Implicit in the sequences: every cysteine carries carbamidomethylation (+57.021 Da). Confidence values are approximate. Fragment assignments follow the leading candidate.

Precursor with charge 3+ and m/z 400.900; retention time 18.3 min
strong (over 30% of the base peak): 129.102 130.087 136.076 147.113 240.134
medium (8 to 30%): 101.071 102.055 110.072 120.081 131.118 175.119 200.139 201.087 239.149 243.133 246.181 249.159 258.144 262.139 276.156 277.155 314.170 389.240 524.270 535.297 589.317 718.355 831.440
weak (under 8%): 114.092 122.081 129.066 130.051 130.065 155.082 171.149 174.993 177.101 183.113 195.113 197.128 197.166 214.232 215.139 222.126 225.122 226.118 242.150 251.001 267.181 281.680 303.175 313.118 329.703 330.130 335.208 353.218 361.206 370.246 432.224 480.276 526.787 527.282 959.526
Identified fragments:
| m/z | ion |
|---|---|
| 129.102 | y1-H2O |
| 147.113 | y1 |
| 130.087 | y1-NH3 |
| 102.055 | E immonium |
| 535.297 | y9-H2O^2+ |
| 101.071 | Q immonium |
| 831.440 | y7 |
| 718.355 | y6 |
| 589.317 | y5 |
| 258.144 | y2-H2O |
| 389.240 | y3 |
| 276.156 | y2 |
| 314.170 | int(LEA) |
| 242.150 | b2 |
| 353.218 | b3-NH3 |
| 959.526 | y8 |
| 480.276 | y8^2+ |
| 225.122 | b2-NH3 |
| 330.130 | int(EAE) |
| 370.246 | b3 |
Rank 1: IQKLEAELEK, 0.99
Molecular formula: C53H93N13O18; Intensity explained: 46%; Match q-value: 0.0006; Protein: Unconventional myosin-Vc (MYO5C, Q9NQX4); Protein positions: 926-935; Species: Homo sapiens; Neutral mass: 1199.678 Da; Order taken from the database: I1-Q2, A6-E7

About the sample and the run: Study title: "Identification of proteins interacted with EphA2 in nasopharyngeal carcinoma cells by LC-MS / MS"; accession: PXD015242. The biological source of the sample is Homo sapiens. Sample details: strain: 5-8F nasopharyngeal carcinoma cell line; material: cell lysate; health: nasopharyngeal carcinoma; extract: anti-EphA2 co-immunoprecipitate, SDS-PAGE in-gel tryptic digest. Digested with trypsin. Acquisition details: instrument Q Exactive, fragmentation HCD.